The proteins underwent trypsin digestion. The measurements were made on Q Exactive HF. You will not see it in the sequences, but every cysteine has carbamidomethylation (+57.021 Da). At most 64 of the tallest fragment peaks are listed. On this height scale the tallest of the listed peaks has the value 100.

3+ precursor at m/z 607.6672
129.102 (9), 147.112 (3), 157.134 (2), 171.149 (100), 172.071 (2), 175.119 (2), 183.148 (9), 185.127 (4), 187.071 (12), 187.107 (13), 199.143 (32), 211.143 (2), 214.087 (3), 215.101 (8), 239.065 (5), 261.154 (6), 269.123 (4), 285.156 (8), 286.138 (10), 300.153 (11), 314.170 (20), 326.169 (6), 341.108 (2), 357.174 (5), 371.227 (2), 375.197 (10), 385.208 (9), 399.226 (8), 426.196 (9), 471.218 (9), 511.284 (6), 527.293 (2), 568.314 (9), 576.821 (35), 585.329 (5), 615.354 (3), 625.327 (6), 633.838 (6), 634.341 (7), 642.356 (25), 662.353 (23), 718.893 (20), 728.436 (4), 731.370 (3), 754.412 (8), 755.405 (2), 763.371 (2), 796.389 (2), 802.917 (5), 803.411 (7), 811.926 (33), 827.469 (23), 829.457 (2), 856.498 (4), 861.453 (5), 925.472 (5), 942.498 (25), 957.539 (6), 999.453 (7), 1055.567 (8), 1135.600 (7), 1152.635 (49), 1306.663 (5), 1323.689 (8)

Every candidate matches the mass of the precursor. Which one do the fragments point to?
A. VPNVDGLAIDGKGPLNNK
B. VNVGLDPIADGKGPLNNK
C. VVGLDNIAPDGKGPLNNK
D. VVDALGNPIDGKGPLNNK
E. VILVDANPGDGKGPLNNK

Option D: VVDALGNPIDGKGPLNNK. b and y ion matches: 9 for A, 8 for B, 10 for C, 20 for D and 8 for E.

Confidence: secure, 99%
Ion assignments: 129.102 -> y1-H2O | 147.112 -> y1 | 157.134 -> int. AL-CO | 171.149 -> a2 | 172.071 -> int. GN | 183.148 -> int. PI-CO | 185.127 -> int. AL | 187.071 -> int. DA | 187.107 -> int. VD-CO | 199.143 -> b2 | 211.143 -> int. PI | 215.101 -> int. VD | 261.154 -> y2 | 269.123 -> int. GNP | 285.156 -> int. LGN | 286.138 -> int. VDA | 300.153 -> int. DAL | 314.170 -> b3 | 326.169 -> int. PID | 357.174 -> int. DALG | 375.197 -> y3 | 385.208 -> b4 | 511.284 -> int. PIDGK | 568.314 -> y5-NH3 | 576.821 -> y11²⁺ | 585.329 -> y5 | 625.327 -> y6-NH3 | 633.838 -> y12²⁺ | 634.341 -> y12²⁺+i | 642.356 -> y6 | 662.353 -> y13²⁺ | 718.893 -> y14²⁺ | 754.412 -> y15²⁺ | 802.917 -> y16-H2O²⁺ | 803.411 -> y16-NH3²⁺ | 811.926 -> y16²⁺ | 827.469 -> y8 | 861.453 -> y17²⁺ | 925.472 -> y9-NH3 | 942.498 -> y9 | 1055.567 -> y10 | 1135.600 -> y11-NH3 | 1152.635 -> y11 | 1306.663 -> y13-NH3 | 1323.689 -> y13